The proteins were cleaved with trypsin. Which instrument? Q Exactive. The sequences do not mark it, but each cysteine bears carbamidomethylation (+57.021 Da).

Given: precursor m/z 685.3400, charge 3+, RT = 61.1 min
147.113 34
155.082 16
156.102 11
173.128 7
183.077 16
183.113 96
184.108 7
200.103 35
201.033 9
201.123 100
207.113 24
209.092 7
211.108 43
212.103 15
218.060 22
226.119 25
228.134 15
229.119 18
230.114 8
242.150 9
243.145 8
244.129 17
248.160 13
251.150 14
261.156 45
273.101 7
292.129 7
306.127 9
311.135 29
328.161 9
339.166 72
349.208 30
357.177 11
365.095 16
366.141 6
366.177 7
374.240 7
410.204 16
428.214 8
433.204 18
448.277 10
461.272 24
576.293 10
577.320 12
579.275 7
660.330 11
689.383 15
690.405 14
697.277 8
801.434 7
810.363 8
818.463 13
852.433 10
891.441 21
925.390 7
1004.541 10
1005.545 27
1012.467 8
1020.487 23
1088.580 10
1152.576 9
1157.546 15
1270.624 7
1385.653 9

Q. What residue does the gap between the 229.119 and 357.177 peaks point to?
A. Gap 128.058: glutamine (Q), residue mass 128.059.

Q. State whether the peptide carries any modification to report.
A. No modifications to list.

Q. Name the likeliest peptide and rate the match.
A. EVQAQIDLHESDIDSLNK
How sure: 99%

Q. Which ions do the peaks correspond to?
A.
147.113: y1
200.103: int. QA
201.123: a2
211.108: b2-H2O
228.134: int. VQ
229.119: b2
242.150: int. QI
243.145: y2-H2O
244.129: y2-NH3
251.150: int. LH
261.156: y2
328.161: int. QAQ
339.166: b3-H2O
357.177: b3
366.177: int. DLH
374.240: y3
410.204: b4-H2O
428.214: b4
461.272: y4
576.293: y5
579.275: y10++
689.383: y6
891.441: y8
1020.487: y9
1157.546: y10
1270.624: y11
1385.653: y12
Probably mixed in: GCM(ox)WQLEVTTK [z=2] - b2 218.060, y2 248.160, y3 349.208, b3 365.095, y4 448.277, y5 577.320, y6 690.405, y7 818.463, y8 1004.541